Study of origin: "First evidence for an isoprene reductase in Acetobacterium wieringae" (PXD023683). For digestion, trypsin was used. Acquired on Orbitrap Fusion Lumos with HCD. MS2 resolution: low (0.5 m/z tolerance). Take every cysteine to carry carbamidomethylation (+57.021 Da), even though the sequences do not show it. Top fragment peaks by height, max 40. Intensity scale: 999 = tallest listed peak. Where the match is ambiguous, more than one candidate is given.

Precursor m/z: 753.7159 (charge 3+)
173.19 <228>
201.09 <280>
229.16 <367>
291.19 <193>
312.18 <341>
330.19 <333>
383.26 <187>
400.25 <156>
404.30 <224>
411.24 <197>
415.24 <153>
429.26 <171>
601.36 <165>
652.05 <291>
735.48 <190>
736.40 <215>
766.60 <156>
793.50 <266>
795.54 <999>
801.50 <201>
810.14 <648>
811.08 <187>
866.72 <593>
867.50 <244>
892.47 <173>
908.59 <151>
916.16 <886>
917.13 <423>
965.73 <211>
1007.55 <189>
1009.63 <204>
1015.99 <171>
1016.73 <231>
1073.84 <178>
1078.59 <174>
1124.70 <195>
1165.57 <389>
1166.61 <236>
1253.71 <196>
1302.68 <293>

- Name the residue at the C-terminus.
  Lysine (K)

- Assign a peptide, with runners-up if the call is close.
  #1 IDTVVISTQHSADVSSETIEK, 0.99

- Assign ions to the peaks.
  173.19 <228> none
201.09 <280> a2
229.16 <367> b2
291.19 <193> none
312.18 <341> b3-H2O
330.19 <333> b3
383.26 <187> none
400.25 <156> none
404.30 <224> none
411.24 <197> b4-H2O
415.24 <153> b8^2
429.26 <171> b4
601.36 <165> y5-H2O
652.05 <291> y12^2
735.48 <190> none
736.40 <215> none
766.60 <156> y14^2
793.50 <266> y7
795.54 <999> none
801.50 <201> none
810.14 <648> y15^2
811.08 <187> none
866.72 <593> y16^2
867.50 <244> none
892.47 <173> y8
908.59 <151> none
916.16 <886> y17^2
917.13 <423> none
965.73 <211> y18^2
1007.55 <189> y9
1009.63 <204> none
1015.99 <171> y19^2
1016.73 <231> none
1073.84 <178> y20^2
1078.59 <174> y10
1124.70 <195> none
1165.57 <389> y11
1166.61 <236> y11 13C
1253.71 <196> none
1302.68 <293> y12

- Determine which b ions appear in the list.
  b2, b3, b4 and b8.

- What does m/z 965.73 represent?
  m/z 965.73 represents y18^2, namely the last 18 residues (VVISTQHSADVSSETIEK), charge 2+.

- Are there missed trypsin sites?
  The peptide contains none.

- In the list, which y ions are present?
  y7, y8, y9, y10, y11, y12, y14, y15, y16, y17, y18, y19 and y20.